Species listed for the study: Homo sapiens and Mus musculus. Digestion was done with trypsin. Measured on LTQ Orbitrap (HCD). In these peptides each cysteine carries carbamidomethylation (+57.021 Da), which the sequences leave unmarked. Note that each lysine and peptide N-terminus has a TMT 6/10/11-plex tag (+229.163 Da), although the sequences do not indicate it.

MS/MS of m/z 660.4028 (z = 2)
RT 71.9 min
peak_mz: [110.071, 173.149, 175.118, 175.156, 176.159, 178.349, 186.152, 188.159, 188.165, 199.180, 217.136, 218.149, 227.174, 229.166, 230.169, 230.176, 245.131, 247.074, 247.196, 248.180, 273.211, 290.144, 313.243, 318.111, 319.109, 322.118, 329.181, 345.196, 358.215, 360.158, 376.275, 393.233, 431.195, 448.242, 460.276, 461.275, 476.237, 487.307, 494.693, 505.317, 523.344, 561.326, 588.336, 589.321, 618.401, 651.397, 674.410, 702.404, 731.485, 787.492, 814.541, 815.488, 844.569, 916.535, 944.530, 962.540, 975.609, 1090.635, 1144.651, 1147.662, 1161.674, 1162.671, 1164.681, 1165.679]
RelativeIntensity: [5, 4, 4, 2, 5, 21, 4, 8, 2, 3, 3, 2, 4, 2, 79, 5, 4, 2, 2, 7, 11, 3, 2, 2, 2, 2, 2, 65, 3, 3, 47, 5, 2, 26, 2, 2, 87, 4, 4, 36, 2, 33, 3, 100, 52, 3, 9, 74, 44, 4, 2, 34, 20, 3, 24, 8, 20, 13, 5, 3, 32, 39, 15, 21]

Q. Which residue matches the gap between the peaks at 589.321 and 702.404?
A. The residue mass of leucine or isoleucine (L/I) is 113.084, which matches the gap of 113.083.

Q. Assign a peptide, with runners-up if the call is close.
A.
* DMIILEK [99%]

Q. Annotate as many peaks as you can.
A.
- internal II-CO, 199.18
- internal MI-CO, 217.14
- internal II, 227.17
- tag ion, 230.17
- internal MI, 245.13
- b1, 345.20
- internal MII, 358.22
- y1, 376.28
- a2, 448.24
- b2, 476.24
- y2-H2O, 487.31
- y2, 505.32
- a3, 561.33
- b3, 589.32
- y3, 618.40
- p-H2O^2+, 651.40
- a4, 674.41
- b4, 702.40
- y4, 731.49
- a5, 787.49
- b5, 815.49
- y5, 844.57
- a6, 916.54
- b6, 944.53
- y6, 975.61

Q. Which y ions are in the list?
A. y1, y2, y3, y4, y5 and y6.